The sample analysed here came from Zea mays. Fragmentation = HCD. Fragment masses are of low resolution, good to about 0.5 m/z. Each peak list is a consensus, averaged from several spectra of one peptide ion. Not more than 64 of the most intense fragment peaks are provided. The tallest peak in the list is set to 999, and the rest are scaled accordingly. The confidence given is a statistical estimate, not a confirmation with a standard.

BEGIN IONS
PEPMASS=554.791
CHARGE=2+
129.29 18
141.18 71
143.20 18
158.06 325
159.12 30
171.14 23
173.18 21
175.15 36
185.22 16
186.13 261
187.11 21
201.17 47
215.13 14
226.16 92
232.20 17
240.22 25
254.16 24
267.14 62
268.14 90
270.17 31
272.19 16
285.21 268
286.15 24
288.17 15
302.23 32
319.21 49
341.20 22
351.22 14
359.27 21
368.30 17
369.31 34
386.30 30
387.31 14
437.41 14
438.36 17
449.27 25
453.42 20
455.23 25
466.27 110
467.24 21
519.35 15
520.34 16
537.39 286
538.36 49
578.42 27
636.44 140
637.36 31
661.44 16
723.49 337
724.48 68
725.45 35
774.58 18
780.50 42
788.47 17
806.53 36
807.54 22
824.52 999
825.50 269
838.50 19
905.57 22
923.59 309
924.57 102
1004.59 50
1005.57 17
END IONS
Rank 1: NAVTSVAFSGR (firm, 99%)
PTMs: none | Calculated monoisotopic mass: 1107.5673 Da | Intensity explained: 81%
Ion assignments: 158.06 = a2; 175.15 = y1; 186.13 = b2; 232.20 = y2; 267.14 = b3-H2O; 268.14 = b3-NH3; 285.21 = b3; 302.23 = y3-NH3; 319.21 = y3; 369.31 = b4-NH3; 386.30 = b4; 449.27 = y4-NH3; 455.23 = b5-H2O; 466.27 = y4; 467.24 = y4 isotope; 537.39 = y5; 538.36 = y5 isotope; 636.44 = y6; 637.36 = y6 isotope; 723.49 = y7; 724.48 = y7 isotope; 806.53 = y8-H2O; 824.52 = y8; 825.50 = y8 isotope; 905.57 = y9-H2O; 923.59 = y9; 924.57 = y9 isotope